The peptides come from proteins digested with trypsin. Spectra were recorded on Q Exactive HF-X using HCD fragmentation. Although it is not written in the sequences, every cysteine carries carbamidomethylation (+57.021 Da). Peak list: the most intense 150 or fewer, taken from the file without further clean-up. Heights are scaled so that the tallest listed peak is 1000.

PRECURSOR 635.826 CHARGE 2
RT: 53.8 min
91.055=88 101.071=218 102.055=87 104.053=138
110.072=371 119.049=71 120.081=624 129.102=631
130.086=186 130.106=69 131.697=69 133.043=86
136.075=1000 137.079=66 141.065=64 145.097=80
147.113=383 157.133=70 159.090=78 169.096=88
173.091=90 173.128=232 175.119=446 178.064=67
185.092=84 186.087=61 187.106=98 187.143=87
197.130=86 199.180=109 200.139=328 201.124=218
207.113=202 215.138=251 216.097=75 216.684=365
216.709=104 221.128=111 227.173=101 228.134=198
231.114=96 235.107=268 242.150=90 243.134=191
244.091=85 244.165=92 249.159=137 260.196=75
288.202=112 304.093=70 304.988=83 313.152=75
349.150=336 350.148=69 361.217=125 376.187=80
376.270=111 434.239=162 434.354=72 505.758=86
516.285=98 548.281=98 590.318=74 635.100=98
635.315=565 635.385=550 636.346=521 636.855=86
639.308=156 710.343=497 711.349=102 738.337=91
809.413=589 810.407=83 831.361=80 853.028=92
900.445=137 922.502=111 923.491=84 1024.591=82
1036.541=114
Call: YANIVAYDVSR
Reliability: 99%
Modified residues: none; Formula: C57H87N15O18; Calculated mass: 1269.6354 Da; Share of listed intensity explained: 28%; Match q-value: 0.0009
Assigned peaks: 175.119 = y1 +R, 361.217 = y3 +VS, 639.308 = y5 +YD, 710.343 = y6 +A, 809.413 = y7 +V, 922.502 = y8 +I, 1036.541 = y9 +N, 235.107 = b2 +YA, 349.150 = b3 +N, 207.113 = a2, 136.075 = imm(Y), 137.079 = imm(Y) isotope, 711.349 = y6 isotope